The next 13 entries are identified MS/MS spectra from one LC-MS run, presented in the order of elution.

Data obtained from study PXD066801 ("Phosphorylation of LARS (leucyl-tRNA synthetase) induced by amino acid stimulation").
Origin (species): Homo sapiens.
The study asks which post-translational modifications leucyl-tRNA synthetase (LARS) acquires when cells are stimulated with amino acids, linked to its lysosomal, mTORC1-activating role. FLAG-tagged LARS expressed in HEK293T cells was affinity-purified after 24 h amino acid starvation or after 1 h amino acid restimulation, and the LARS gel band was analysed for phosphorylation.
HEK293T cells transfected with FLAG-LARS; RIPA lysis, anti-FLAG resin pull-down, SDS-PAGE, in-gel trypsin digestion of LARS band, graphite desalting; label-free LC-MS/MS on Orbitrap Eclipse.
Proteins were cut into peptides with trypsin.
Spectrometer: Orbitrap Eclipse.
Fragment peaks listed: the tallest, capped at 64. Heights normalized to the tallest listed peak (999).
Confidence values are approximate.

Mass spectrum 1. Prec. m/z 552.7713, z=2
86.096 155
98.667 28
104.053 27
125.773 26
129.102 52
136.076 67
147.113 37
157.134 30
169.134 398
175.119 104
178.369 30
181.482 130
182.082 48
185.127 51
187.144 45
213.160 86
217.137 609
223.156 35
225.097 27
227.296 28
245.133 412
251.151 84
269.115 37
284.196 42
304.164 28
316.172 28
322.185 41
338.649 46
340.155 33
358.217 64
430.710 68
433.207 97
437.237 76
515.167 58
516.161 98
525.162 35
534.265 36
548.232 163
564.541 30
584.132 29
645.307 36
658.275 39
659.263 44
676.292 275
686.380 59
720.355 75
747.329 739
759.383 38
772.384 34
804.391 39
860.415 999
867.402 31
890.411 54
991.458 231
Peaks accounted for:
175.119,y1 +R
304.164,y2 +E
433.207,y3 +E
548.232,y4 +D
676.292,y5 +Q
338.649,y5(2+)
747.329,y6 +A
860.415,y7 +L
430.710,y7(2+)
991.458,y8 +M
245.133,b2 +LM
358.217,b3 +L
658.275,y5-H2O
659.263,y5-NH3
217.137,a2
157.134,int(LA-CO)
185.127,int(LA)
316.172,int(MLA)
86.096,immonium L/I
104.053,immonium M
Leading candidate: LMLAQDEER
Conf.: 99%
Mods: none
Calculated mass: 1103.5281 Da
Share of listed intensity explained: 68%
Bond coverage: 8 of 8
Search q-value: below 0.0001
Protein match: Exportin-T (XPOT, O43592)
Residues: 635-643
Residues the ladder does not order: none

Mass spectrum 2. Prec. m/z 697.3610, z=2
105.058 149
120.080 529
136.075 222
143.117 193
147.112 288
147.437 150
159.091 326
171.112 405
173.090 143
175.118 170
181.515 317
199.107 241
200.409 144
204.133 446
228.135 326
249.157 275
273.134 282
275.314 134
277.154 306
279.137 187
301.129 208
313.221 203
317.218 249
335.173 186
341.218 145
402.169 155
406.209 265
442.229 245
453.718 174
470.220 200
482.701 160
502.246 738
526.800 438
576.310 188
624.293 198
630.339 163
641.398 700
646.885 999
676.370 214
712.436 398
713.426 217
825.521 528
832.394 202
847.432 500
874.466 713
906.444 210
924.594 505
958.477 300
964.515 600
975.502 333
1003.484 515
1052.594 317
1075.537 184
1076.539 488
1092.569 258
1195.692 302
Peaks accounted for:
147.112,y1 +K
204.133,y2 +G
335.173,y3 +M
406.209,y4 +A
576.310,y6 +GL
847.432,y9 +GDV
1076.539,y11 +TQ
171.112,b2 +LG
143.117,a2
341.218,int(VGLA)
120.080,immonium F
Leading candidate: LGFTQGDVGLAMGK
Conf.: 99%
Mods: none
Calculated mass: 1392.7071 Da
Share of listed intensity explained: 21%
Bond coverage: 8 of 13
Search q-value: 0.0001
Residues the ladder does not order: L1-G2, T4-Q5, G6-V8, G9-L10

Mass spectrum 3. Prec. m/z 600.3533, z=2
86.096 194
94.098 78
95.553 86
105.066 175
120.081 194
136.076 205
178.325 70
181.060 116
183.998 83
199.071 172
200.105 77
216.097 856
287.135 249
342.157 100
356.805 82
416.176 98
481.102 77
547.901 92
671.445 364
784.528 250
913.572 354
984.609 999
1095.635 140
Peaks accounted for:
671.445,y6
784.528,y7 +I
913.572,y8 +E
984.609,y9 +A
216.097,b2 +SQ
287.135,b3 +A
416.176,b4 +E
1095.635,y10-NH3
199.071,b2-NH3
200.105,int(QA)
86.096,immonium L/I
Leading candidate: SQAEIINALLK
Conf.: 90%
Mods: none
Calculated mass: 1198.6921 Da
Share of listed intensity explained: 73%
Bond coverage: 4 of 10
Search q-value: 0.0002
Protein match: HEAT repeat-containing protein 3 (HEATR3, Q7Z4Q2)
Residues: 268-278
Residues the ladder does not order: S1-Q2, I6-K11

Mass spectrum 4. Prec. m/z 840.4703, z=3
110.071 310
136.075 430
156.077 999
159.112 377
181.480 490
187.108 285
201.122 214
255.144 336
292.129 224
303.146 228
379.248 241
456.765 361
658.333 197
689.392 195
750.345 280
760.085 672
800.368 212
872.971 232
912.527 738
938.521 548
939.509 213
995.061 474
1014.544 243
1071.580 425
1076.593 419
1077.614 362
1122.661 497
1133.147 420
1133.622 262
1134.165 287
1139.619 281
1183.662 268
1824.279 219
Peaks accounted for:
156.077,y1 +H
255.144,y2 +V
1014.544,y18(2+)
1139.619,y20(2+) +HL
760.085,y20(3+)
379.248,b3 +KIH
938.521,b17(2+)
995.061,b18(2+) +I
1076.593,b19(2+) +Y
1133.147,b20(2+) +L
872.971,b16-H2O(2+)
110.071,immonium H
136.075,immonium Y
Leading candidate: KIHLTENGIRVDIGDTIIYLVH
Conf.: 90%
Mods: none
Calculated mass: 2518.3908 Da
Share of listed intensity explained: 47%
Bond coverage: 8 of 21
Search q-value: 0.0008
Protein match: Leucine--tRNA ligase, cytoplasmic (LARS1, Q9P2J5)
Residues: 1155-1176
Residues the ladder does not order: K1-I2, T5-I17

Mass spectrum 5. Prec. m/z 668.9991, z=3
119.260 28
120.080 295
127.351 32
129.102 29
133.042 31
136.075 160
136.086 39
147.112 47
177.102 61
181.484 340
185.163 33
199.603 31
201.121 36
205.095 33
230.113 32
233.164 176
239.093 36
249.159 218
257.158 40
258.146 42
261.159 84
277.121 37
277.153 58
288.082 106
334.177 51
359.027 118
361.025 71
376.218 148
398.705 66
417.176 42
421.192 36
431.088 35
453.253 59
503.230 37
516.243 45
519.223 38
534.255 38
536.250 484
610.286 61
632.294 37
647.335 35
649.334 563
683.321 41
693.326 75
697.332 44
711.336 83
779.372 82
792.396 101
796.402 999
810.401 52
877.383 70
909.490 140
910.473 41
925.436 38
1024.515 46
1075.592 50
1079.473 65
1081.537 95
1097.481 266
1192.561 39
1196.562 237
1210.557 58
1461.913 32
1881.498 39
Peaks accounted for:
147.112,y1 +K
376.218,y3 +TQ
536.250,y4 +C(cam)
649.334,y5 +I
796.402,y6 +F
398.705,y6(2+)
909.490,y7 +I
1024.515,y8 +D
1081.537,y9 +G
277.153,b2 +YI
334.177,b3 +G
610.286,b5 +FE
711.336,b6 +T
810.401,b7 +V
129.102,y1-H2O
257.158,y2-H2O
258.146,y2-NH3
519.223,y4-NH3
779.372,y6-NH3
693.326,b6-H2O
792.396,b7-H2O
1079.473,b10-NH3
1192.561,b11-NH3
249.159,a2
177.102,int(GF-CO)
205.095,int(GF)
230.113,int(TQ)
233.164,int(IF-CO)
261.159,int(IF)
277.121,int(FE)
421.192,int(FIC(cam))
503.230,int(IC(cam)TQ)
120.080,immonium F
133.042,immonium C(cam)
136.075,immonium Y
Leading candidate: YIGFETVNGDIFIC(cam)TQK
Conf.: 99%
Mods: carbamidomethylation on C14
Calculated mass: 2003.9663 Da
Share of listed intensity explained: 69%
Bond coverage: 13 of 16
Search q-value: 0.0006
Protein match: Leucine--tRNA ligase, cytoplasmic (LARS1, Q9P2J5)
Residues: 313-329
Residues the ladder does not order: Y1-I2, F4-E5, T15-Q16

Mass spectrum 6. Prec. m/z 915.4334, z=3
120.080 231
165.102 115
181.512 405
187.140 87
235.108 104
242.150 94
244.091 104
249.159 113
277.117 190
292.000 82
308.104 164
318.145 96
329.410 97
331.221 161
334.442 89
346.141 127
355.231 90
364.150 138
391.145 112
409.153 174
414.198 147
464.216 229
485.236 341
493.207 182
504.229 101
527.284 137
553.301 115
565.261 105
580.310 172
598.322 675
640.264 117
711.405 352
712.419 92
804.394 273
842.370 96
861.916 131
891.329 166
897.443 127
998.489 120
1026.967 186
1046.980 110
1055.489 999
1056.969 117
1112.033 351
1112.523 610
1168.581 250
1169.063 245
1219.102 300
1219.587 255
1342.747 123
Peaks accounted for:
331.221,y2 +RR
804.394,y13(2+)
861.916,y14(2+) +D
1026.967,y18(2+)
1055.489,y19(2+) +G
1112.033,y20(2+) +L
1168.581,y21(2+) +L
1219.102,y22(2+) +T
308.104,b2 +FC(cam)
409.153,b3 +T
1046.980,y19-NH3(2+)
391.145,b3-H2O
504.229,b4-H2O
120.080,immonium F
Leading candidate: FC(cam)TLLGGTTADAMC(cam)PILEFEADRR
Conf.: 90%
Mods: carbamidomethylation on C2 and carbamidomethylation on C14
Calculated mass: 2743.2768 Da
Share of listed intensity explained: 35%
Bond coverage: 8 of 23
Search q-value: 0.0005
Protein match: V-type proton ATPase subunit d 1 (ATP6V0D1, P61421)
Residues: 196-219
Residues the ladder does not order: F1-C2, G7-A10, A12-D22

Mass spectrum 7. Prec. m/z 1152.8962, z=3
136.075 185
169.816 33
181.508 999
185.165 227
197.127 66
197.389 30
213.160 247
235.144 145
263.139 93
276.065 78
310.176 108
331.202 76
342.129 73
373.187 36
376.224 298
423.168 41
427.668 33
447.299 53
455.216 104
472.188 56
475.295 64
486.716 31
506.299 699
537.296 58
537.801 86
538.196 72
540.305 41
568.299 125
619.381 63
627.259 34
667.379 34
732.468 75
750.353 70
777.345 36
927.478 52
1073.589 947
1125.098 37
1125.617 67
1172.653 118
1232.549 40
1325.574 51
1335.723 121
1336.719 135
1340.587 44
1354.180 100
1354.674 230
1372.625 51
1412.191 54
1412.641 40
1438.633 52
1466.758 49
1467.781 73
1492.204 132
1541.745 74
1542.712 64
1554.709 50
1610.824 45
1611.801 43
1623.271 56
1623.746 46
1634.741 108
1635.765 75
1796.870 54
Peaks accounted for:
310.176,y2 +YK
506.299,y4 +PV
619.381,y5 +L
732.468,y6 +L
1073.589,y9 +PED
537.296,y9(2+)
1172.653,y10 +V
1335.723,y11 +Y
1466.758,y12 +M
1610.824,y14 +GS
1796.870,y16 +GE
1354.180,y24(2+)
213.160,b2 +LV
376.224,b3 +Y
475.295,b4 +V
750.353,b6 +C(cam)D
1232.549,b22-NH3(2+)
185.165,a2
447.299,a4
197.127,int(PV)
235.144,int(VY-CO)
263.139,int(VY)
276.065,int(C(cam)D)
342.129,int(PED)
423.168,int(YVC(cam))
455.216,int(PEDL)
472.188,int(VC(cam)DP)
538.196,int(YVC(cam)D)
568.299,int(PEDLL)
136.075,immonium Y
1336.719,y11+i
1354.674,y24(2+)+i
Leading candidate: LVYVC(cam)DPVLGDKWDGEGSMYVPEDLLPVYK
Conf.: 90%
Mods: carbamidomethylation on C5
Calculated mass: 3455.6669 Da
Share of listed intensity explained: 65%
Bond coverage: 14 of 29
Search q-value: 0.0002
Protein match: Pyridoxal kinase (PDXK, O00764)
Residues: 108-137
Residues the ladder does not order: L1-V2, C5-D6, P7-D14, G15-E16, G17-S18, P22-D24, P27-V28, Y29-K30

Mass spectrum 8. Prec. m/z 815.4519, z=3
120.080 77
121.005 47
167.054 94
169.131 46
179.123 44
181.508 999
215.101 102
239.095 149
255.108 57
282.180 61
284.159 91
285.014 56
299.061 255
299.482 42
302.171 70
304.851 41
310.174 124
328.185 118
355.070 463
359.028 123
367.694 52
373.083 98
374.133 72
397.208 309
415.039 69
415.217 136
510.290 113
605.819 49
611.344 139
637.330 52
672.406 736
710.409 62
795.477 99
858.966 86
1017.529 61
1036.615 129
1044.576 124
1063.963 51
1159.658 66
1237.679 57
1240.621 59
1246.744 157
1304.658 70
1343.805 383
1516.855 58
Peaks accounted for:
611.344,y5
795.477,y7 +LA
1036.615,y10 +GAL
1246.744,y12 +PL
1343.805,y13 +P
672.406,y13(2+)
858.966,y17(2+)
215.101,b2 +(ac)-AT
328.185,b3 +L
415.217,b4 +S
310.174,b3-H2O
397.208,b4-H2O
510.290,b5-H2O
710.409,b7-H2O
284.159,int(TLS-H2O)
302.171,int(TLS)
Leading candidate: (ac)-ATLSLTVNSGDPPLGALLAVEHVK
Conf.: 90%
Mods: acetylation on the N-terminus
Calculated mass: 2443.3322 Da
Share of listed intensity explained: 45%
Bond coverage: 9 of 23
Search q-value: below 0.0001
Protein match: Bifunctional glutamate/proline--tRNA ligase (EPRS1, P07814)
Residues: 2-25
Residues the ladder does not order: A1-T2, L5-V7, N8-D11, P13-L14, G15-L17, L18-A19, V20-K24

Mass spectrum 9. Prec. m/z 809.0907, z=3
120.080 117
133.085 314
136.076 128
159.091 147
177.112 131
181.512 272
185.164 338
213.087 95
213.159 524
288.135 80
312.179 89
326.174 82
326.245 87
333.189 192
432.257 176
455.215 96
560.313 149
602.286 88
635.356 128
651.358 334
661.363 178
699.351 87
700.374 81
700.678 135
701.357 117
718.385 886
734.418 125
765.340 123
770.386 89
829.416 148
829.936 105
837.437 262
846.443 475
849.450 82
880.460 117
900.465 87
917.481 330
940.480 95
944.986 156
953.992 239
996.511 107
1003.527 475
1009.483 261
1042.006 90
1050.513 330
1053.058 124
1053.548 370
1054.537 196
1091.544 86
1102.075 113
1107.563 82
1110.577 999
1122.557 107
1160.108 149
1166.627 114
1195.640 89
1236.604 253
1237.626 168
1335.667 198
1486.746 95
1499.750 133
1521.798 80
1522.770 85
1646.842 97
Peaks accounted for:
312.179,y2 +HR
651.358,y5 +PLE
837.437,y6 +W
1009.483,y8 +GD
1122.557,y9 +L
1236.604,y10 +N
1335.667,y11 +V
1050.513,y17(2+)
700.678,y17(3+)
213.159,b2 +VL
326.245,b3 +L
1042.006,y17-NH3(2+)
185.164,a2
455.215,int(PDLE)
602.286,int(PDLEF)
765.340,int(PDLEFY)
120.080,immonium F
136.076,immonium Y
159.091,immonium W
Leading candidate: VLLPDLEFYVNLGDWPLEHR
Conf.: 90%
Mods: none
Calculated mass: 2424.2478 Da
Share of listed intensity explained: 30%
Bond coverage: 9 of 19
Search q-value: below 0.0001
Protein match: Protein O-glucosyltransferase 3 (POGLUT3, Q7Z4H8)
Residues: 229-248
Residues the ladder does not order: V1-L2, P4-Y9, G13-D14, P16-E18, H19-R20
Looks chimeric with: IDLGVHVDGFIANVAHTFVVDVAQGTQVTGR [z=4] - y3 333.189, y4 432.257, y5 560.313, y6 661.363, y7 718.385, b7 734.418, y8 846.443, b8 849.450, y9 917.481, b11 1166.627, b15 1521.798

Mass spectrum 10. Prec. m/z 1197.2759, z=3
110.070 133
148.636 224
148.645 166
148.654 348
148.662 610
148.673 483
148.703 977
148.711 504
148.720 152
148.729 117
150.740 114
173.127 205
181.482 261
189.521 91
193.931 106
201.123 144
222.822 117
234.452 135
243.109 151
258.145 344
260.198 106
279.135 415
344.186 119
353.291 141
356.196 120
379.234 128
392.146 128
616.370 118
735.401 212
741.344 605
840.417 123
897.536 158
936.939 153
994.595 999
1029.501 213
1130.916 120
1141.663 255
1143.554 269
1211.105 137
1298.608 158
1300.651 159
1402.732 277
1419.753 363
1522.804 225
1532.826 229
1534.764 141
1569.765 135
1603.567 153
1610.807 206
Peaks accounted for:
260.198,y2 +LK
616.370,y5 +IQD
897.536,y8 +PLA
994.595,y9 +P
1141.663,y10 +F
1419.753,y12 +DY
1532.826,y13 +L
201.123,b2 +SL
258.145,b3 +G
1534.764,b14
1029.501,b18(2+)
1143.554,b20(2+) +LD
1298.608,b22(2+) +YF
1402.732,y12-NH3
173.127,a2
379.234,int(PPLA)
110.070,immonium H
Leading candidate: SLGLSDEEIVKFSEAEHWLDYFPPLAIQDLK
Conf.: 90%
Mods: none
Calculated mass: 3588.8028 Da
Share of listed intensity explained: 35%
Bond coverage: 11 of 30
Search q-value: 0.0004
Protein match: Leucine--tRNA ligase, cytoplasmic (LARS1, Q9P2J5)
Residues: 163-193
Residues the ladder does not order: S1-L2, L4-E14, A15-W18, P24-A26, I27-D29, L30-K31

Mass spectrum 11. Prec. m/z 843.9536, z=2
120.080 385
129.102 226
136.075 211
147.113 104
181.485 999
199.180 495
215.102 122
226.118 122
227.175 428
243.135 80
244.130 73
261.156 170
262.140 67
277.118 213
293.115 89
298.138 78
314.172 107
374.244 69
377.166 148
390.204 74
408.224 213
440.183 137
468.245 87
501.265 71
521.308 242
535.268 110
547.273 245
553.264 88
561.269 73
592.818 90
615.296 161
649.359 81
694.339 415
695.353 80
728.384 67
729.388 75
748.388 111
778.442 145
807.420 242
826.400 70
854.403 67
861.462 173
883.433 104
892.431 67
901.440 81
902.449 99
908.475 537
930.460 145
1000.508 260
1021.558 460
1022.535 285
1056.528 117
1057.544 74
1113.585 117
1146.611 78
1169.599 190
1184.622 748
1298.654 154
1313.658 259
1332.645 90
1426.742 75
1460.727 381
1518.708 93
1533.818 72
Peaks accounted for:
147.113,y1 +K
262.140,y2 +D
377.166,y3 +D
547.273,y5 +GI
694.339,y6 +F
807.420,y7 +L
908.475,y8 +T
1021.558,y9 +L
1184.622,y10 +Y
592.818,y10(2+)
1313.658,y11 +E
1460.727,y12 +F
227.175,b2 +LL
374.244,b3 +F
129.102,y1-H2O
244.130,y2-H2O
199.180,a2
277.118,int(FE)
293.115,int(EY)
390.204,int(LFE)
440.183,int(FEY)
553.264,int(LFEY)
120.080,immonium F
136.075,immonium Y
Leading candidate: LLFEYLTLFGIDDK
Conf.: 99%
Mods: none
Calculated mass: 1685.8916 Da
Share of listed intensity explained: 52%
Bond coverage: 11 of 13
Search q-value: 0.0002
Protein match: Histidine--tRNA ligase, cytoplasmic (HARS1, P12081)
Residues: 304-317
Residues the ladder does not order: G10-I11
Looks chimeric with: KPPTFGDASVIALELLNSGYEFDEGSIIFNK [z=4] - y2 261.156, y3 408.224, y4 521.308, y7 778.442, b9 901.440, b10 1000.508, b11 1113.585, y13 1518.708

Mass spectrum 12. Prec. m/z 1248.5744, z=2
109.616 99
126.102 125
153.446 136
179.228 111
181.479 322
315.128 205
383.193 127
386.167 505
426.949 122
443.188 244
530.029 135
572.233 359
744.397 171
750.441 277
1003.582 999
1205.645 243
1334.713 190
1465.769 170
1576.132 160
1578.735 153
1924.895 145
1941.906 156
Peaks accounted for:
750.441,y6
1003.582,y9 +PGV
1205.645,y11 +SD
1924.895,y16
315.128,b3 +(ac)-TGN
386.167,b4 +A
443.188,b5 +G
572.233,b6 +E
Leading candidate: (ac)-TGNAGEWC(cam)LMESDPGVFTELIK
Conf.: 90%
Mods: acetylation on the N-terminus and carbamidomethylation on C8
Calculated mass: 2495.1349 Da
Share of listed intensity explained: 58%
Bond coverage: 7 of 21
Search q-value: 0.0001
Protein match: Ubiquitin carboxyl-terminal hydrolase isozyme L5 (UCHL5, Q9Y5K5)
Residues: 2-23
Residues the ladder does not order: T1-N3, W7-E11, S12-D13, P14-V16, F17-K22

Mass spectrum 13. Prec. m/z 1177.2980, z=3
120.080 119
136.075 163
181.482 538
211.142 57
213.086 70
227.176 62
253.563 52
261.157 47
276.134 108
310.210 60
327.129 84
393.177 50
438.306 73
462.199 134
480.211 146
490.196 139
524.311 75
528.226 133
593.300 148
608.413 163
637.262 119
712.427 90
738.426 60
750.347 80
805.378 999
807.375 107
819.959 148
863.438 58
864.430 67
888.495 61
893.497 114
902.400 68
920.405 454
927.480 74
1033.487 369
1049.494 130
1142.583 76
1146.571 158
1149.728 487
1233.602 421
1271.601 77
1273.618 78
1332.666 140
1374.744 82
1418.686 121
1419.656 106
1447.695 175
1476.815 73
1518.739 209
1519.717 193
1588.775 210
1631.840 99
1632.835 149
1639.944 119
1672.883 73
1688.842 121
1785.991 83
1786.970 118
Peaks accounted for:
393.177,y3 +DMK
480.211,y4 +S
593.300,y5 +L
805.378,y7 +PD
920.405,y8 +D
1033.487,y9 +L
1146.571,y10 +L
1233.602,y11 +S
1332.666,y12 +V
1447.695,y13 +D
1518.739,y14 +A
1631.840,y15 +I
227.176,b2 +LL
712.427,b7
1149.728,b11
738.426,b15(2+)
819.959,b16(2+) +Y
1785.991,b17 +F
893.497,b17(2+)
462.199,y4-H2O
902.400,y8-H2O
864.430,y16-NH3(2+)
524.311,b5-H2O
211.142,int(PI)
213.086,int(PD)
327.129,int(PDGG)
438.306,int(KPIV)
490.196,int(PDGGY)
637.262,int(PDGGYF)
120.080,immonium F
136.075,immonium Y
1632.835,y15+i
Leading candidate: LLESVGLKPIVPDGGYFIIADVSLLDPDLSDMK
Conf.: 99%
Mods: none
Calculated mass: 3528.8677 Da
Share of listed intensity explained: 65%
Bond coverage: 18 of 32
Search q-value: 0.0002
Protein match: Kynurenine--oxoglutarate transaminase 3 (KYAT3, Q6YP21)
Residues: 356-388
Residues the ladder does not order: E3-L7, K8-V11, P12-G15, P27-D28, D31-K33